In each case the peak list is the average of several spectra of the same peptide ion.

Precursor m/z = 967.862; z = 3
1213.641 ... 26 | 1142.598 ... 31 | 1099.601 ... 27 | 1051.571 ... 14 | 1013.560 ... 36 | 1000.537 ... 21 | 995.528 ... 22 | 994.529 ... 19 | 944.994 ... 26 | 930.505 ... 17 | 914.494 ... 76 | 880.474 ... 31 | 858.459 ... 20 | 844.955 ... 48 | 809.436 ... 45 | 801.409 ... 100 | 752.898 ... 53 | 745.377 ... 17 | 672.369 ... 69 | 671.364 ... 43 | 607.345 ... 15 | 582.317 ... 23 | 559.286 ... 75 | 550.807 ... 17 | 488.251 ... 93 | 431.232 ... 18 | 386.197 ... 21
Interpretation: VGTGAPVYLAAVLEYLAAEVLELAGNAAR (confident)
PTMs: none
Explained intensity: 65%
Protein match: Histone H2A (P40280)
Protein positions: 57-85
Marked peaks:
1213.641 ... 26 "y12+" | 1142.598 ... 31 "y11+" | 1099.601 ... 27 "b12+" | 1051.571 ... 14 "unassigned" | 1013.560 ... 36 "y10+" | 1000.537 ... 21 "b11+" | 995.528 ... 22 "unassigned" | 994.529 ... 19 "unassigned" | 944.994 ... 26 "unassigned" | 930.505 ... 17 "unassigned" | 914.494 ... 76 "y9+" | 880.474 ... 31 "unassigned" | 858.459 ... 20 "b9+" | 844.955 ... 48 "unassigned" | 809.436 ... 45 "unassigned" | 801.409 ... 100 "y8+" | 752.898 ... 53 "unassigned" | 745.377 ... 17 "b8+" | 672.369 ... 69 "y7+" | 671.364 ... 43 "unassigned" | 607.345 ... 15 "unassigned" | 582.317 ... 23 "b7+" | 559.286 ... 75 "y6+" | 550.807 ... 17 "unassigned" | 488.251 ... 93 "y5+" | 431.232 ... 18 "y4+" | 386.197 ... 21 "b5+"

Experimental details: Material from Zea mays was analysed. These are CID spectra.